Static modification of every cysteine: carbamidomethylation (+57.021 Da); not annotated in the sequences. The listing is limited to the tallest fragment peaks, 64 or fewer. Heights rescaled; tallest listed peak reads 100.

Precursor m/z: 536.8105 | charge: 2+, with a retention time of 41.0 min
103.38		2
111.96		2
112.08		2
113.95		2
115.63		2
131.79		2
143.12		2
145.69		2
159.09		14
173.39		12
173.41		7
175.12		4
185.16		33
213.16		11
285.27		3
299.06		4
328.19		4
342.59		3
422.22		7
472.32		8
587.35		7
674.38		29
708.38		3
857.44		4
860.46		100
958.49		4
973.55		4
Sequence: VIWSDLLAR
How sure: very high, 99%
Chemical formula: C50H81N13O13
Monoisotopic mass: 1071.6077 Da
Explained intensity: 78%
Species: Ferrimicrobium acidiphilum
Peptide ends: one end was not made by the enzyme
Peak annotations: y7 (860.46), a2 (185.16), y6 (674.38), immonium W (159.09), b2 (213.16), y4 (472.32), y5 (587.35), y7-NH3^2 (422.22), y1 (175.12), y8 (973.55)

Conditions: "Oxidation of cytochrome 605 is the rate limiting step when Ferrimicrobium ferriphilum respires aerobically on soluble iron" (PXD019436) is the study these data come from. The sample material stems from Ferrimicrobium acidiphilum DSM 19497. The sample: run type: fraction series; strain: DSM 19497; material: cells; fraction: basic reverse phase fraction 03. The proteins were cleaved with trypsin. The fragmentation method was HCD, and the measurements were made on Orbitrap Fusion.